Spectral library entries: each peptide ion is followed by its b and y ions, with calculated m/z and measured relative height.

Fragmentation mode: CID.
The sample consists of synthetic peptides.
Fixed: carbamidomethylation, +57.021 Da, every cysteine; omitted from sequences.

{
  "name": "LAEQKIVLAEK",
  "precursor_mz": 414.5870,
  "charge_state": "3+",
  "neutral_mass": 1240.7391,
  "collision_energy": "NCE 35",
  "peak_list": [[147.113,1,"y1+"],[174.100,1,"y3++"],[185.128,23,"b2+"],[230.642,4,"y4++"],[276.155,1,"y2+"],[280.176,5,"y5++"],[285.666,2,"b5++"],[314.171,3,"b3+"],[336.718,5,"y6++"],[342.208,9,"b6++"],[347.193,13,"y3+"],[391.742,15,"b7++"],[400.766,2,"y7++"],[442.230,3,"b4+"],[448.284,3,"b8++"],[460.277,36,"y4+"],[464.795,13,"y8++"],[483.803,1,"b9++"],[529.316,100,"y9++"],[548.324,1,"b10++"],[559.345,23,"y5+"],[564.835,65,"y10++"],[570.325,9,"b5+"],[672.429,4,"y6+"],[683.409,9,"b6+"],[782.477,4,"b7+"],[800.524,1,"y7+"],[895.561,1,"b8+"],[928.583,1,"y8+"],[966.598,1,"b9+"]]
}

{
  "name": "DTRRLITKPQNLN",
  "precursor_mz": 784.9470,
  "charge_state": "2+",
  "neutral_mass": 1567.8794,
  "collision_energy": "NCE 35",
  "peak_list": [[246.145,1,"y2+"],[357.201,1,"y6++"],[360.188,1,"y3+"],[373.183,1,"b3+"],[378.230,1,"b6++"],[488.246,1,"y4+"],[520.809,1,"y9++"],[529.284,1,"b4+"],[541.327,3,"b9++"],[585.299,5,"y5+"],[598.859,1,"y10++"],[605.357,3,"b10++"],[642.368,1,"b5+"],[662.378,4,"b11++"],[713.394,3,"y6+"],[718.920,62,"b12++"],[727.434,100,"y12++"],[755.452,4,"b6+"],[814.442,1,"y7+"],[856.500,1,"b7+"],[927.526,1,"y8+"],[984.595,4,"b8+"],[1040.610,1,"y9+"],[1081.648,1,"b9+"],[1196.711,1,"y10+"],[1209.706,1,"b10+"],[1323.749,1,"b11+"],[1352.812,1,"y11+"],[1436.833,1,"b12+"],[1453.860,1,"y12+"]]
}

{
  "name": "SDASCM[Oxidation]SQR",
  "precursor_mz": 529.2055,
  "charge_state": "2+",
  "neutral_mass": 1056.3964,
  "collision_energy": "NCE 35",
  "peak_list": [[175.119,17,"y1+"],[203.066,19,"b2+"],[269.126,1,"y4++"],[274.103,23,"b3+"],[303.178,10,"y2+"],[349.141,9,"y5++"],[361.135,20,"b4+"],[390.210,28,"y3+"],[392.657,15,"y6++"],[428.176,98,"y7++"],[485.689,10,"y8++"],[521.166,100,"b5+"],[537.245,23,"y4+"],[668.201,10,"b6+"],[697.276,61,"y5+"],[755.233,4,"b7+"],[784.308,75,"y6+"],[855.345,32,"y7+"],[883.292,14,"b8+"],[970.372,1,"y8+"]]
}

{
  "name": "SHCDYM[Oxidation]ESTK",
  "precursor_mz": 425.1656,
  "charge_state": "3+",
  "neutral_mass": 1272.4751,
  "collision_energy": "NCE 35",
  "peak_list": [[147.113,4,"y1+"],[168.100,1,"y3++"],[193.068,1,"b3++"],[225.098,4,"b2+"],[232.621,3,"y4++"],[248.160,3,"y2+"],[306.139,20,"y5++"],[332.113,16,"b5++"],[335.193,21,"y3+"],[385.129,5,"b3+"],[387.671,60,"y6++"],[405.631,100,"b6++"],[445.184,1,"y7++"],[464.235,72,"y4+"],[470.152,18,"b7++"],[500.156,41,"b4+"],[513.668,8,"b8++"],[525.199,5,"y8++"],[564.192,7,"b9++"],[611.271,37,"y5+"],[663.219,17,"b5+"],[774.334,1,"y6+"],[810.255,3,"b6+"],[939.297,1,"b7+"]]
}

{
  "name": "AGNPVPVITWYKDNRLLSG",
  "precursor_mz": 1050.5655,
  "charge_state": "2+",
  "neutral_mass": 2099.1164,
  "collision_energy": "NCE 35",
  "peak_list": [[340.162,2,"b4+"],[389.239,1,"y4+"],[439.230,4,"b5+"],[533.288,1,"y9++"],[536.283,4,"b6+"],[545.341,2,"y5+"],[626.328,2,"y10++"],[635.351,6,"b7+"],[659.383,34,"y6+"],[721.377,1,"b13++"],[733.394,1,"y12++"],[748.435,9,"b8+"],[774.410,12,"y7+"],[778.399,4,"b14++"],[782.928,1,"y13++"],[831.454,60,"y14++"],[849.483,3,"b9+"],[856.449,4,"b15++"],[902.505,15,"y8+"],[912.991,3,"b16++"],[929.515,40,"y16++"],[969.533,17,"b17++"],[986.536,12,"y17++"],[1013.049,10,"b18++"],[1015.047,9,"y18++"],[1065.569,15,"y9+"],[1198.625,2,"b11+"],[1251.648,19,"y10+"],[1326.720,3,"b12+"],[1352.696,27,"y11+"],[1441.747,22,"b13+"],[1465.780,15,"y12+"],[1555.790,1,"b14+"],[1564.848,4,"y13+"],[1661.901,100,"y14+"],[1760.969,1,"y15+"],[1858.022,2,"y16+"],[1938.060,1,"b17+"]]
}

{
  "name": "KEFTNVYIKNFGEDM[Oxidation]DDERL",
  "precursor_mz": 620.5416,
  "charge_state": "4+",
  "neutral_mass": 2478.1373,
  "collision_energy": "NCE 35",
  "peak_list": [[203.110,1,"b3++"],[209.126,1,"y3++"],[258.145,1,"b2+"],[266.640,1,"y4++"],[288.203,8,"y2+"],[324.153,2,"y5++"],[360.190,16,"b6++"],[375.210,1,"b9+++"],[397.671,21,"y6++"],[405.213,4,"b3+"],[413.224,1,"b10+++"],[417.246,27,"y3+"],[441.721,24,"b7++"],[455.185,61,"y7++"],[462.247,3,"b11+++"],[481.254,3,"b12+++"],[495.549,6,"y12+++"],[498.263,15,"b8++"],[506.261,4,"b4+"],[519.706,6,"y8++"],[524.268,6,"b13+++"],[532.273,42,"y4+"],[533.244,21,"y13+++"],[548.217,7,"y9++"],[562.611,23,"b14+++"],[611.622,77,"b15+++"],[619.332,1,"b10++"],[620.304,1,"b5+"],[647.299,75,"y5+"],[649.965,12,"b16+++"],[658.635,1,"y16+++"],[678.772,18,"y11++"],[692.867,20,"b11++"],[719.372,57,"b6+"],[721.377,24,"b12++"],[731.321,8,"b18+++"],[741.341,2,"y18+++"],[742.820,30,"y12++"],[783.355,78,"b19+++"],[784.355,84,"y19+++"],[785.899,100,"b13++"],[794.335,13,"y6+"],[799.362,60,"y13++"],[843.412,86,"b14++"],[880.893,83,"y14++"],[882.436,51,"b7+"],[909.362,12,"y7+"],[916.930,8,"b15++"],[930.428,3,"y15++"],[974.443,1,"b16++"],[987.449,1,"y16++"],[995.520,13,"b8+"],[1031.957,1,"b17++"],[1038.404,1,"y8+"],[1095.426,1,"y9+"],[1096.478,1,"b18++"],[1111.507,1,"y18++"],[1123.615,1,"b9+"],[1237.658,1,"b10+"],[1356.537,1,"y11+"]]
}

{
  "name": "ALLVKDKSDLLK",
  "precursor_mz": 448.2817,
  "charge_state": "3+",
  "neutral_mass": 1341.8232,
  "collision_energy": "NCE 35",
  "peak_list": [[147.113,1,"y1+"],[185.128,11,"b2+"],[187.144,1,"y3++"],[260.197,1,"y2+"],[288.174,1,"y5++"],[298.213,3,"b3+"],[352.221,2,"y6++"],[373.281,3,"y3+"],[384.753,1,"b7++"],[397.281,1,"b4+"],[409.735,1,"y7++"],[428.269,1,"b8++"],[473.782,6,"y8++"],[485.782,4,"b9++"],[488.308,1,"y4+"],[523.316,18,"y9++"],[525.376,1,"b5+"],[542.324,1,"b10++"],[575.340,2,"y5+"],[579.858,100,"y10++"],[598.866,1,"b11++"],[636.400,5,"y11++"],[640.403,1,"b6+"],[703.435,1,"y6+"],[768.498,1,"b7+"],[818.462,1,"y7+"],[946.557,1,"y8+"],[1045.625,1,"y9+"]]
}

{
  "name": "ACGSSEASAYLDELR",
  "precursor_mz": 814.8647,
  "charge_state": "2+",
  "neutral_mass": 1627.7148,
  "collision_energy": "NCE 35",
  "peak_list": [[232.075,1,"b2+"],[288.203,11,"y2+"],[289.096,3,"b3+"],[376.129,4,"b4+"],[417.246,16,"y3+"],[440.232,1,"y7++"],[463.161,2,"b5+"],[519.267,1,"y9++"],[532.273,36,"y4+"],[583.788,1,"y10++"],[592.203,11,"b6+"],[627.304,11,"y11++"],[645.357,59,"y5+"],[663.240,14,"b7+"],[670.820,1,"y12++"],[699.331,4,"y13++"],[750.272,12,"b8+"],[779.346,12,"y14++"],[808.420,55,"y6+"],[821.309,2,"b9+"],[879.457,51,"y7+"],[966.489,100,"y8+"],[984.373,14,"b10+"],[1037.526,64,"y9+"],[1097.457,14,"b11+"],[1166.569,22,"y10+"],[1212.484,9,"b12+"],[1253.601,23,"y11+"],[1340.633,7,"y12+"],[1341.526,8,"b13+"],[1397.654,31,"y13+"],[1454.610,5,"b14+"]]
}

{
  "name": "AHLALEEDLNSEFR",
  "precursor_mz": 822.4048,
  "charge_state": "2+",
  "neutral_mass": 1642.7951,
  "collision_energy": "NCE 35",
  "peak_list": [[322.187,54,"y2+"],[393.224,33,"b4+"],[440.214,1,"b8++"],[451.230,9,"y3+"],[496.756,1,"b9++"],[505.233,2,"y8++"],[506.309,44,"b5+"],[538.262,24,"y4+"],[597.293,1,"b11++"],[626.296,2,"y10++"],[635.351,49,"b6+"],[652.305,36,"y5+"],[661.815,2,"y11++"],[718.357,5,"y12++"],[735.349,2,"b13++"],[764.394,23,"b7+"],[765.389,50,"y6+"],[786.886,17,"y13++"],[879.421,28,"b8+"],[880.416,50,"y7+"],[992.505,31,"b9+"],[1009.458,69,"y8+"],[1106.548,17,"b10+"],[1138.501,100,"y9+"],[1193.580,7,"b11+"],[1251.585,70,"y10+"],[1322.622,97,"y11+"],[1435.706,70,"y12+"],[1469.691,8,"b13+"],[1572.765,1,"y13+"]]
}